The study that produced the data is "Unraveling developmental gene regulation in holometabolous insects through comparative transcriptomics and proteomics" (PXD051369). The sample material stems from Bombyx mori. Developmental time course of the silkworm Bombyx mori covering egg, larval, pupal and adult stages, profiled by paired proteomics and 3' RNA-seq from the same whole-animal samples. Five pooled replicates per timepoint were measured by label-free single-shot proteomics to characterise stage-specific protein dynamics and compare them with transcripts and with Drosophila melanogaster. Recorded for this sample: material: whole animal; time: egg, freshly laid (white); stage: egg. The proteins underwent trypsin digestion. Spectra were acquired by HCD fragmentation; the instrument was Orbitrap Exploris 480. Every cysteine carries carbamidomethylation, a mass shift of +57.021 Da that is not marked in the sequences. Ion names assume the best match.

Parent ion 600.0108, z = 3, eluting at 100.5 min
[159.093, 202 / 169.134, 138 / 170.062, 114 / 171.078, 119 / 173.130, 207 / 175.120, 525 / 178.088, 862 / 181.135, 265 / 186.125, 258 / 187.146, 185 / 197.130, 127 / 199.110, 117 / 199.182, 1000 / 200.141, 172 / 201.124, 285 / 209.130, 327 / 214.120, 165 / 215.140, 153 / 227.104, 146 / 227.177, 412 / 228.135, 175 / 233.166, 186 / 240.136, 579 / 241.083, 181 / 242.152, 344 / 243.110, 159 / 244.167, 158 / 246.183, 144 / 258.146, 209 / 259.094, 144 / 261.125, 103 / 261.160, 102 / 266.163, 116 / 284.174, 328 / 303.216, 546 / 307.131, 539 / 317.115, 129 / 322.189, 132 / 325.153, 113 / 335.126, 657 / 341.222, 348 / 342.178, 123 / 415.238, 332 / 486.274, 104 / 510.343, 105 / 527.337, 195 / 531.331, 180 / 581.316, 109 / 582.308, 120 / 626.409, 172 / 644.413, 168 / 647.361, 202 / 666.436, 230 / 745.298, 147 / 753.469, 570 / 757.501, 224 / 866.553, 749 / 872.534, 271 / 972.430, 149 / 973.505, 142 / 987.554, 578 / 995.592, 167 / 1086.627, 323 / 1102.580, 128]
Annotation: 175.120 -> y1 | 303.216 -> y2 | 531.331 -> y4 | 644.413 -> y5 | 757.501 -> y6 | 872.534 -> y7 | 987.554 -> y8 | 1086.627 -> y9 | 258.146 -> b3 | 626.409 -> y5-H2O | 240.136 -> b3-H2O | 342.178 -> QNV internal
Shortlist: {"GSIIQNVVDDLIIDKR": "high, 99%"}
Modified residues: none | Chemical formula: C78H136N22O26 | Precursor mass error: +6.1 ppm | Backbone bonds with an ion: 9 of 15 | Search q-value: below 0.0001 | Protein match: 30K protein 25 (101746745, H9B458) | Taxon: Bombyx mori | Measured neutral mass: 1797.011 Da | Order taken from the database: G1-I3, I4-V7, I13-D14